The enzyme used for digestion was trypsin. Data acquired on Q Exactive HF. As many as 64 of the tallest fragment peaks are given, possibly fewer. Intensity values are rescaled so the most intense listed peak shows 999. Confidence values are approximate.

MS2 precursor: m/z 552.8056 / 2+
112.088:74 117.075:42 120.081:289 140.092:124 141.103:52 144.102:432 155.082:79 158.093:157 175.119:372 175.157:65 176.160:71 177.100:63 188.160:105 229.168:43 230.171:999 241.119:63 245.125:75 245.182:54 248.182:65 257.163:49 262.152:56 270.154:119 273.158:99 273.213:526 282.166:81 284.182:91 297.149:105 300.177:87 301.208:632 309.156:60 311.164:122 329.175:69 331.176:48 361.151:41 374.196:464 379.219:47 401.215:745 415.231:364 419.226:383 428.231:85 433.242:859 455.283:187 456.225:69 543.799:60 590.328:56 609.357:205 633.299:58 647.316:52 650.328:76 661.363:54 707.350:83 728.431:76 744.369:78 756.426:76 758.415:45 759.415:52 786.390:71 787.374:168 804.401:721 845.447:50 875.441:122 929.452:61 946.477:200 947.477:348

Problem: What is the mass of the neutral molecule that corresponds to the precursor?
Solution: A neutral mass of 1103.597 Da follows from (m/z − 1.00728) × 2.

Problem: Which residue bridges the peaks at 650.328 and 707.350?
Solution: The match is glycine (G): gap 57.022, residue mass 57.021.

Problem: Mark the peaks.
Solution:
- y1 +R, 175.119
- y2 +S, 262.152
- y6, 650.328
- y7 +G, 707.350
- y8 +P, 804.401
- b1 +[+229.1629]-A, 301.208
- b3 +PG, 455.283
- b5 +PG, 609.357
- b6 +F, 756.426
- y1-NH3, 158.093
- y2-NH3, 245.125
- y3-H2O, 331.176
- y6-NH3, 633.299
- y8-H2O, 786.390
- y8-NH3, 787.374
- a1, 273.213
- a6, 728.431
- precursor-H2O²⁺, 543.799
- PGPG internal, 309.156
- PGPGF internal, 456.225
- immonium R-NH3, 112.088
- immonium F, 120.081
- tag ion, 230.171

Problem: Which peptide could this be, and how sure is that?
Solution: [+229.1629]-APGPGFSSR - near certain, 99%

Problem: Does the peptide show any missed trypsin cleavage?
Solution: Count: 0.

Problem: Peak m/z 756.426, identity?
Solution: The annotation at m/z 756.426 is b6, which stands for the first 6 residues (APGPGF), charge 1+.